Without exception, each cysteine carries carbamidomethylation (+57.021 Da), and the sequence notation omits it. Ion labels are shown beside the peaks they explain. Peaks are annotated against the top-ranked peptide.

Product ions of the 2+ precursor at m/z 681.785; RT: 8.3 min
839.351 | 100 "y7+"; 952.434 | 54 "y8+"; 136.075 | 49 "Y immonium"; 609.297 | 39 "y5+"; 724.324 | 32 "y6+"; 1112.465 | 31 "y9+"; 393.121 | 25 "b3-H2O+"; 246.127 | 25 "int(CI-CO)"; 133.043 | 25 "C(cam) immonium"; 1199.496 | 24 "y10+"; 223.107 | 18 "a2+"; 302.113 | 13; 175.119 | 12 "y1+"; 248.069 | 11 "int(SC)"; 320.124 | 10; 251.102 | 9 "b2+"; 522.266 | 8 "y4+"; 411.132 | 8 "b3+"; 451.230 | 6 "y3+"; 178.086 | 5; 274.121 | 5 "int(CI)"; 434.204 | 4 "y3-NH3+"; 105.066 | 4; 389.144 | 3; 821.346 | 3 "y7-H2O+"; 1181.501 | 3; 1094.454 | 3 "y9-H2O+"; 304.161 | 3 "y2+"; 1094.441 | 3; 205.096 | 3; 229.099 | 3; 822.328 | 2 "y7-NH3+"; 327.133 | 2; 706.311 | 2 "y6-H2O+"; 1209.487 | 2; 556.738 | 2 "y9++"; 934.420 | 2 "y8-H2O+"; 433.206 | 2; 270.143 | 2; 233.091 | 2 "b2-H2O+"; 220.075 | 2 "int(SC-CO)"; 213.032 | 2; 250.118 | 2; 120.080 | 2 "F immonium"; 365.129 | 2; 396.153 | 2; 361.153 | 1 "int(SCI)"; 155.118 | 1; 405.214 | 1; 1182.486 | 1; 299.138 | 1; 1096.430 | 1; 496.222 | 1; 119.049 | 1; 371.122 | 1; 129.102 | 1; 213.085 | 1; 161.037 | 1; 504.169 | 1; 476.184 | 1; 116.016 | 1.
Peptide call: YSCIDDSAFER
Estimated confidence: 0.99
Other contenders: none found
PTMs: only the fixed ones
Theoretical neutral mass: 1361.5558 Da
Intensity explained: 87%
Backbone bonds with an ion: 10 of 10
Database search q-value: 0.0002

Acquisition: Protease for the digest: trypsin. Mass spectrometer used: Orbitrap Fusion Lumos.